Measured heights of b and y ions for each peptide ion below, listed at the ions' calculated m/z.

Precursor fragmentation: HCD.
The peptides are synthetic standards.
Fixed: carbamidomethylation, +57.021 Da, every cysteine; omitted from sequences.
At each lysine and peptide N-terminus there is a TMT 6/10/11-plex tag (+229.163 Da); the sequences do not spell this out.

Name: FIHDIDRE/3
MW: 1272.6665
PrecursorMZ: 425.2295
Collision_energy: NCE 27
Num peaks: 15
304.162 12 y2
314.194 41 b3(2+)
371.708 53 b4(2+)
377.239 35 b1
392.683 25 y6(2+)
419.188 15 y3
428.250 2 b5(2+)
449.225 2 y7(2+)
485.763 6 b6(2+)
490.323 100 b2
532.273 39 y4
627.382 1 b3
647.299 74 y5
742.409 2 b4
784.358 4 y6

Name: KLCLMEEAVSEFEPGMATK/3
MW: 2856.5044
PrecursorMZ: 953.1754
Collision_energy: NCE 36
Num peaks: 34
376.276 15 y1
417.241 7 y6(2+)
430.775 8 b3(2+)
477.323 20 y2
487.317 7 b4(2+)
548.361 20 y3
552.837 12 b5(2+)
587.428 5 b1
617.359 31 b6(2+)
679.401 8 y4
681.880 90 b7(2+)
700.512 3 b2
717.398 100 b8(2+)
736.422 17 y5
766.933 36 b9(2+)
810.449 18 b10(2+)
833.475 92 y6
860.543 3 b3
874.970 14 b11(2+)
948.504 4 b12(2+)
962.518 11 y7
973.627 5 b4
1013.026 4 b13(2+)
1104.667 6 b5
1109.586 9 y8
1233.710 6 b6
1238.629 4 y9
1325.661 11 y10
1362.753 9 b7
1424.729 3 y11
1433.790 11 b8
1532.858 5 b9
1619.890 2 b10
1748.933 2 b11

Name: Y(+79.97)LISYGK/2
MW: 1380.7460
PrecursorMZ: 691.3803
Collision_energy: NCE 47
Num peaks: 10
376.276 17 y1
433.297 34 y2
473.200 100 b1
586.284 42 b2
596.361 15 y3
683.393 24 y4
699.368 16 b3
786.400 5 b4
796.477 7 y5
909.561 4 y6

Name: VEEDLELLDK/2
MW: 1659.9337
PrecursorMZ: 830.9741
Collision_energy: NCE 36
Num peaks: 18
329.239 30 b1
376.276 100 y1
458.281 27 b2
491.303 24 y2
587.324 17 b3
604.387 21 y3
702.351 74 b4
717.471 22 y4
815.435 21 b5
846.513 12 y5
944.477 53 b6
959.597 24 y6
1057.562 28 b7
1074.624 9 y7
1170.646 13 b8
1203.667 7 y8
1285.672 30 b9
1332.710 14 y9

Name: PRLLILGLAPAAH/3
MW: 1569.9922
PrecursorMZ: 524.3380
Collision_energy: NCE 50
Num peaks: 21
156.077 100 y1
198.106 1 y4(2+)
227.114 16 y2
242.166 10 b2(2+)
298.151 2 y3
298.708 5 b3(2+)
355.250 10 b4(2+)
395.204 4 y4
411.792 13 b5(2+)
468.334 10 b6(2+)
483.324 5 b2
496.845 39 b7(2+)
553.387 9 b8(2+)
588.905 2 b9(2+)
596.408 2 b3
709.492 9 b4
822.576 8 b5
935.660 2 b6
992.682 21 b7
1105.766 4 b8
1176.803 1 b9

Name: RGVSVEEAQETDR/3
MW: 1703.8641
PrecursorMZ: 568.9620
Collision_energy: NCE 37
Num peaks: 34
175.119 100 y1
193.639 7 b1(2+)
222.150 6 b2(2+)
271.684 3 b3(2+)
290.146 8 y2
315.200 31 b4(2+)
324.651 2 y5(2+)
360.170 2 y6(2+)
364.734 17 b5(2+)
386.271 4 b1
391.194 39 y3
429.256 80 b6(2+)
493.777 100 b7(2+)
520.236 43 y4
529.296 46 b8(2+)
542.361 3 b3
593.325 45 b9(2+)
629.393 11 b4
648.295 42 y5
657.846 31 b10(2+)
708.370 7 b11(2+)
719.332 63 y6
728.462 8 b5
765.883 40 b12(2+)
848.374 41 y7
857.504 14 b6
977.417 26 y8
986.547 14 b7
1057.584 9 b8
1076.485 5 y9
1163.517 3 y10
1185.642 2 b9
1262.586 2 y11
1319.607 2 y12